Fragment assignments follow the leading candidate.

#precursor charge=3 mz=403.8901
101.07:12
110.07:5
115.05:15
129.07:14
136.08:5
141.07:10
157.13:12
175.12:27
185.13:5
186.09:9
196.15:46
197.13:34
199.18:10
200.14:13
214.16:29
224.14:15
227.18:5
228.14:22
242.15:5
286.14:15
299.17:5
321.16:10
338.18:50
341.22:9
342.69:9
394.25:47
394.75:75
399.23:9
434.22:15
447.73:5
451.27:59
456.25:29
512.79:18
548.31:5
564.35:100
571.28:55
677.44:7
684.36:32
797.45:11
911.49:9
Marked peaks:
- 175.12: y1 +R
- 434.22: y3 +QM
- 571.28: y4 +H
- 286.14: y4^2
- 684.36: y5 +I
- 342.69: y5^2
- 797.45: y6 +L
- 399.23: y6^2
- 911.49: y7 +N
- 456.25: y7^2
- 512.79: y8^2 +L
- 548.31: y9^2 +A
- 115.05: b2 +GG
- 186.09: b3 +A
- 299.17: b4 +L
- 447.73: y7-NH3^2
- 242.15: int GAL
- 341.22: int LNL
- 101.07: immonium Q
- 110.07: immonium H
Putative IDs: {"GGALNLIHQMR": "secure, 99%"}
Elemental formula: C51H88N18O14S | Precursor mass error: +3.0 ppm | Cleavages seen: 8 of 10 | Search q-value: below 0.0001 | Protein: Flagellar biosynthesis protein FlhF (SAMN02745219_01568, A0A1M6FVQ5) | Location: 376-386 | Observed mass: 1208.648 Da | Order taken from the database: Q9-M10

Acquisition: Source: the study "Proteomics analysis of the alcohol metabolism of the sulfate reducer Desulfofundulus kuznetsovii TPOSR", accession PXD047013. The sample under study is from Desulfofundulus sp. TPOSR. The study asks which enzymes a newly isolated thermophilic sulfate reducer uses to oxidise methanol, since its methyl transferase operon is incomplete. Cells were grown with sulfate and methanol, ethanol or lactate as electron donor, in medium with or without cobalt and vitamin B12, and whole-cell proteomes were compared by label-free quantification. Recorded for this sample: strain: TPOSR (DSM 110707); genome: GCF_011393055.1; material: cells; treatment: lactate (20 mM) as electron donor; time: mid-exponential phase. Proteins were proteolysed with trypsin. Note that the data were acquired on Orbitrap Exploris 480 with HCD fragmentation.